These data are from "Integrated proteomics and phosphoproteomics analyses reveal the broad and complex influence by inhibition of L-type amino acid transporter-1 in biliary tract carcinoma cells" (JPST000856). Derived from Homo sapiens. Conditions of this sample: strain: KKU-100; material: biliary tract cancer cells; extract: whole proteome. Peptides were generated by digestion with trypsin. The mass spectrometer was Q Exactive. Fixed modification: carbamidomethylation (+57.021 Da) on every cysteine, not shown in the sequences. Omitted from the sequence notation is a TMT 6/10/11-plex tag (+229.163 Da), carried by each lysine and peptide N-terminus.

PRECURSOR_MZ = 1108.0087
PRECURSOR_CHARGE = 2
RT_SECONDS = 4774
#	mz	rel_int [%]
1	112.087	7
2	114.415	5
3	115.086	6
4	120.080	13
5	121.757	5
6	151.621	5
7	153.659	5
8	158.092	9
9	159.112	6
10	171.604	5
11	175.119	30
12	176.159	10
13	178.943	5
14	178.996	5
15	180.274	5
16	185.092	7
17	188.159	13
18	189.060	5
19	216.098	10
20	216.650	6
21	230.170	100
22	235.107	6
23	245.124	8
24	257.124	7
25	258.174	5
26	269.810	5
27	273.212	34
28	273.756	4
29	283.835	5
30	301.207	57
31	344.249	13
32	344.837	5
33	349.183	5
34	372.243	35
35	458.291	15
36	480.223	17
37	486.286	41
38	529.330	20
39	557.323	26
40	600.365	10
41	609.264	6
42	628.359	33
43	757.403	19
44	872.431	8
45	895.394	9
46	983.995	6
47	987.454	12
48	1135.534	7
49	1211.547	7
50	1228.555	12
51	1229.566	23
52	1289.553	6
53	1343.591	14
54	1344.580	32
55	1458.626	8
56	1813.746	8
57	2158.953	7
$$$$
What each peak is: y1 (175.119) | y3 (349.183) | y4 (480.223) | y5 (609.264) | y8 (895.394) | y11 (1228.555) | y12 (1343.591) | y13 (1458.626) | b1 (301.207) | b2 (372.243) | b3 (486.286) | b4 (557.323) | b5 (628.359) | b6 (757.403) | b7 (872.431) | b8 (987.454) | y1-NH3 (158.092) | y2-NH3 (245.124) | y11-NH3 (1211.547) | a1 (273.212) | a2 (344.249) | a3 (458.291) | a4 (529.330) | a5 (600.365) | internal-SQ (216.098) | internal-FS (235.107) | internal-ANA (257.124) | imm R-NH3 (112.087) | imm F (120.080) | whole tag (230.170)
Call: AANAAEN[Deamidated]DFSVSQAEMSSR (0.99)
Elemental formula: C87[13C]4H144N25[15N]O36S; Monoisotopic mass: 2214.0062 Da; Error: -1.5 ppm; Bonds covered: 13 of 18; Protein match: ATP-binding cassette sub-family F member 1 (ABCF1, Q8NE71); Location: 276-294; Organism: Homo sapiens; Stretches of unproven order: F9-V11, S12-A14